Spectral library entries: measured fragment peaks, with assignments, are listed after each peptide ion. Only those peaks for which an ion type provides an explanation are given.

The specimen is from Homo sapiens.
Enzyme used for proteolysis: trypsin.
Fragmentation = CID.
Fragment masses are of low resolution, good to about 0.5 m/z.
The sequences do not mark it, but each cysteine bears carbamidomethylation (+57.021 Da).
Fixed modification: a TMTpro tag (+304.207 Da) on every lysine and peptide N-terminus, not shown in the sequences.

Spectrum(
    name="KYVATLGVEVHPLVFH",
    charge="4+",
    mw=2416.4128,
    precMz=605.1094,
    ms2=[(671.41, 100, "b7++"), (755.18, 96, "b15+++"), (785.38, 88, "b9++"), (706.14, 81, "b14+++"), (835.43, 73, "b10++"), (749.44, 51, "y6"), (612.30, 45, "y5"), (535.95, 32, "b4++"), (759.79, 30, "y14++"), (720.91, 29, "b8++"), (731.36, 24, "y6-H2O"), (450.77, 21, "b2++"), (303.09, 20, "y2"), (613.21, 20, "y5 iso1"), (750.33, 19, "y6 iso1"), (402.17, 17, "y3")]
)
Confidence in the match: high, 99%